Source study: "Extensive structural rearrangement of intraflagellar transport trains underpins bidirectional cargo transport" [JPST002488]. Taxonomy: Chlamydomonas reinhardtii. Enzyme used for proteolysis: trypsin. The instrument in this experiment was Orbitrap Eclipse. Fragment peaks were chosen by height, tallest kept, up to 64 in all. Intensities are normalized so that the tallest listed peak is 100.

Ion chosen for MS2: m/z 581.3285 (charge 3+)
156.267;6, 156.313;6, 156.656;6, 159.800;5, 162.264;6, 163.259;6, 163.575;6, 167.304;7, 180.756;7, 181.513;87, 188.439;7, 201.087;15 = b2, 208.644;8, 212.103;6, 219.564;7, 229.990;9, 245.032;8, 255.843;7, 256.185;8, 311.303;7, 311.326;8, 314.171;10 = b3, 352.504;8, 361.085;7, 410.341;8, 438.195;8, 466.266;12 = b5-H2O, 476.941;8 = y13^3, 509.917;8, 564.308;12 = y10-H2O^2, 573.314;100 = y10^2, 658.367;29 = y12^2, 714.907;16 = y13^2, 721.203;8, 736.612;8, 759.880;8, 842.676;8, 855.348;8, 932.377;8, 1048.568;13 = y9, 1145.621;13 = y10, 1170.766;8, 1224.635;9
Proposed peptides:
1. EALLGLPPTDYSPLKK - 0.90
Modified residues: none; Error: -1.4 ppm; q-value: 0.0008; From protein: Uncharacterized protein (CHLRE_09g392282v5, A0A2K3DE97); Taxon: Chlamydomonas reinhardtii; Precursor neutral mass: 1740.964 Da